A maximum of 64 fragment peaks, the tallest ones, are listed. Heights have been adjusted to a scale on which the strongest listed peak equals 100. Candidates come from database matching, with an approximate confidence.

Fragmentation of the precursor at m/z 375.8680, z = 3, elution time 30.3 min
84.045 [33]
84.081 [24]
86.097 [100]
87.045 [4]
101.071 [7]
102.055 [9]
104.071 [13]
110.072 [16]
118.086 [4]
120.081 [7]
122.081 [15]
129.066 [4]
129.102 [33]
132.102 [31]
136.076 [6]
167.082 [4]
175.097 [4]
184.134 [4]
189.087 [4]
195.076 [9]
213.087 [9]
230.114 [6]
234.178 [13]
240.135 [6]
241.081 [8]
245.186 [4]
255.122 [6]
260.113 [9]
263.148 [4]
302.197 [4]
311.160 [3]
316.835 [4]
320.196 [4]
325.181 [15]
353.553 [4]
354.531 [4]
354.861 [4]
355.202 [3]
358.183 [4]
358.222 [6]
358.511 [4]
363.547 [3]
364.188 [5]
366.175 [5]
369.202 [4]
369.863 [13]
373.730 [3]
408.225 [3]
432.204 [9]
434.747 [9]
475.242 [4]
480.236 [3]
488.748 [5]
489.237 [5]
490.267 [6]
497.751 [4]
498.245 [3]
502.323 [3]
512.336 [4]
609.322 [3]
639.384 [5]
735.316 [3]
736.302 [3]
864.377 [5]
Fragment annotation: y1 +L (132.102) | y2 +I (245.186) | y4 +EK (502.323) | y5 +H (639.384) | y5^2 (320.196) | y7^2 +TQ (434.747) | b8^2 (497.751) | y8-H2O^2 (490.267) | b2-NH3 (241.081) | b7-NH3 (864.377) | b7-H2O^2 (432.204) | b8-H2O^2 (488.748) | b8-NH3^2 (489.237) | a1 (101.071) | a2 (230.114) | p-H2O^3 (369.863) | imm E-H2O (84.045) | imm K-NH3 (84.081) | imm L/I (86.097) | imm E (102.055) | imm H (110.072)
Shortlist:
1. QETQHEKIL | 99%
Formula: C48H80N14O17; Precursor error: -0.4 ppm; Intensity explained: 54%; Cleavages seen: 5 of 8; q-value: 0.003; Source protein: 26S proteasome non-ATPase regulatory subunit 1 (PSMD1, Q99460); Protein's organism: Homo sapiens; Observed mass: 1124.582 Da

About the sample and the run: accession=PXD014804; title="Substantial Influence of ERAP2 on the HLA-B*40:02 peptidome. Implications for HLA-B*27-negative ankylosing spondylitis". The sample analysed here came from Homo sapiens. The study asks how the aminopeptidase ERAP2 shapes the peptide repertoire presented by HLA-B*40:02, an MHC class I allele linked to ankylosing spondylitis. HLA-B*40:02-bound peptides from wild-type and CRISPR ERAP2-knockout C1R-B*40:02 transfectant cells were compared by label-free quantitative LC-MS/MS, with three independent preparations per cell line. The sample: strain: HMy2.C1R transfected with HLA-B*40:02; material: B lymphoblastoid cells; extract: HLA class I-bound peptides (W6/32 immunoaffinity, acid elution). Take into account that no protease digestion was applied to these peptides. Acquisition: HCD on Q Exactive.